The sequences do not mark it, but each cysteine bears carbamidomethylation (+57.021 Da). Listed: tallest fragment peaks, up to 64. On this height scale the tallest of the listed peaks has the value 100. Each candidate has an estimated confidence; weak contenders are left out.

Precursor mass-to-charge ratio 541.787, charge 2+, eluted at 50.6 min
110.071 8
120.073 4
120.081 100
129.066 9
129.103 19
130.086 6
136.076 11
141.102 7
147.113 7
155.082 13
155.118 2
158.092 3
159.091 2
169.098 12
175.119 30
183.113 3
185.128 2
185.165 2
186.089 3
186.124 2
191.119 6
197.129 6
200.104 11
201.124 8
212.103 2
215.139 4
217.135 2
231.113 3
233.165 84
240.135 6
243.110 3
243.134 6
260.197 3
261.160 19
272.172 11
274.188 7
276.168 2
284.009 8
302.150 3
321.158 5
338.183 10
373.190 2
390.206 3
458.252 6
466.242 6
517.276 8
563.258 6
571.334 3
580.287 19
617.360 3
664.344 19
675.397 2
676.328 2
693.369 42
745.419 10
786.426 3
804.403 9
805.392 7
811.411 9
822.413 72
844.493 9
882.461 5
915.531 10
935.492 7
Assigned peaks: 175.119 = y1 +R, 338.183 = y2 +Y, 466.242 = y3 +Q, 580.287 = y4 +N, 693.369 = y5 +L, 822.413 = y6 +E, 935.492 = y7 +L, 261.160 = b2 +FL, 390.206 = b3 +E, 158.092 = y1-NH3, 321.158 = y2-NH3, 563.258 = y4-NH3, 804.403 = y6-H2O, 805.392 = y6-NH3, 233.165 = a2, 215.139 = internal-LE-CO, 243.110 = internal-NQ, 243.134 = internal-LE, 120.081 = immonium F, 136.076 = immonium Y
Peptide candidates:
- FLELNQYR, probability 99%
PTMs: none | Chemical formula: C50H75N13O14 | Explained intensity: 62% | Bonds covered: 7 of 7 | Protein: Zinc finger protein 445 (ZNF445, P59923) | Organism: Homo sapiens | Neutral mass: 1081.559 Da | Stretches of unproven order: none

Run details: Species of origin: Homo sapiens. The peptides come from proteins digested with trypsin. Frag. method: HCD.